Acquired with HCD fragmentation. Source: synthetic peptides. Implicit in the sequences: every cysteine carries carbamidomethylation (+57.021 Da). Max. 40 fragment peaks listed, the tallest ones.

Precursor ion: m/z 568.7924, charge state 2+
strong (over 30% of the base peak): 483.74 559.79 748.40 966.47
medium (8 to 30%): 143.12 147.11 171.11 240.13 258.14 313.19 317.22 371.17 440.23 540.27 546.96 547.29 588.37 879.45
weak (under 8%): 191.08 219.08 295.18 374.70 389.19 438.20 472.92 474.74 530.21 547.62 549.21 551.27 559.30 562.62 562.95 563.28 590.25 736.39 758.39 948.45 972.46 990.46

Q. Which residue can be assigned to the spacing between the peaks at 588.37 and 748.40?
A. gap=160.03; residue=cysteine (C) with carbamidomethylation; residue mass=160.03

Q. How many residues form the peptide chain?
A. 11 residues long.

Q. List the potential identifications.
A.
1. GLSMCGTLGLK (prob. 99%)

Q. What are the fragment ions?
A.
p-H2O++	559.79
y7+	748.40
y9++	483.74
y9+	966.47
a2+	143.12
y6+	588.37
y8+	879.45
b3+	258.14
b2+	171.11
b4-H2O+	371.17
y1+	147.11
y3+	317.22
b3-H2O+	240.13
y8++	440.23
b4+	389.19
y9-H2O++	474.74
int(SM-CO)	191.08
y7++	374.70
int(SM)	219.08
b10-H2O+	972.46
y9-H2O+	948.45
b5+	549.21